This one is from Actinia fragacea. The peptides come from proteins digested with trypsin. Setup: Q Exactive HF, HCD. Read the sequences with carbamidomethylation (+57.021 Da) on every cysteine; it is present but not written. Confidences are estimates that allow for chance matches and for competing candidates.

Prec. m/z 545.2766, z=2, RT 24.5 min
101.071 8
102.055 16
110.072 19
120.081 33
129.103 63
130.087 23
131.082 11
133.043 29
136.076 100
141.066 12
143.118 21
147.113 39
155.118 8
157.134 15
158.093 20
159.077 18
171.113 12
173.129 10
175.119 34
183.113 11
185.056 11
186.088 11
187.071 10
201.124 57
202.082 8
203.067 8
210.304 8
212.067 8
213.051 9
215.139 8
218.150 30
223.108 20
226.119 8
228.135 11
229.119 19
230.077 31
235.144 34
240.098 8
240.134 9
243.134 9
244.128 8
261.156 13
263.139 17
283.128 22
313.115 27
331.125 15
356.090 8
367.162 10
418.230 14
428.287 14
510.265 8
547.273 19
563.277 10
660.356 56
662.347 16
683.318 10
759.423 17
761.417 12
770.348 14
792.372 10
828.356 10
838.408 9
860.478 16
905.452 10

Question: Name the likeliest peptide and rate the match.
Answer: DNTVLEAEAK
Confidence: confident

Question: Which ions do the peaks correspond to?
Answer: 147.113 is y1; 218.150 is y2; 418.230 is y4; 547.273 is y5; 660.356 is y6; 759.423 is y7; 860.478 is y8; 230.077 is b2; 331.125 is b3; 129.103 is y1-H2O; 130.087 is y1-NH3; 201.124 is y2-NH3; 212.067 is b2-H2O; 213.051 is b2-NH3; 313.115 is b3-H2O; 202.082 is a2; 102.055 is imm E

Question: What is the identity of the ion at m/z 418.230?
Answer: The peak at m/z 418.230 belongs to y4, i.e. the last 4 residues (AEAK), charge 1+.

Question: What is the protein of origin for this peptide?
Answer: Major antigen-like (LOC116302482, A0A6P8ILJ0, Actinia tenebrosa), residues 699 to 708.

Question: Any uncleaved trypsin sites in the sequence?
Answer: Missed cleavages: none.